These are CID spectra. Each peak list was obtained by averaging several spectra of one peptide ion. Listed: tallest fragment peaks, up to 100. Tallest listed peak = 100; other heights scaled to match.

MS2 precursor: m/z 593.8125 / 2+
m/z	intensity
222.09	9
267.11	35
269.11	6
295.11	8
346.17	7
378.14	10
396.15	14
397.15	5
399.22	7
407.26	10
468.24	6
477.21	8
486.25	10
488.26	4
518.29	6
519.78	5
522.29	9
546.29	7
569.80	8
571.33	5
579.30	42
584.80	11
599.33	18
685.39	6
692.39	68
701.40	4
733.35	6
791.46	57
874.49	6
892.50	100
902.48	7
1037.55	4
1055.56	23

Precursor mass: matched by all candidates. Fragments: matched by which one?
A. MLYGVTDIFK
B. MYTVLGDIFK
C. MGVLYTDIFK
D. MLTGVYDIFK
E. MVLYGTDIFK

Choose B, MYTVLGDIFK.

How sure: firm, 99%
Matched peaks: 267.11 -> a2 | 295.11 -> b2 | 378.14 -> b3-H2O | 396.15 -> b3 | 399.22 -> int(LGDI) | 407.26 -> y3 | 477.21 -> b4-H2O | 522.29 -> y4 | 579.30 -> y5 | 584.80 -> p-H2O 2+ | 692.39 -> y6 | 791.46 -> y7 | 874.49 -> y8-H2O | 892.50 -> y8 | 1037.55 -> y9-H2O | 1055.56 -> y9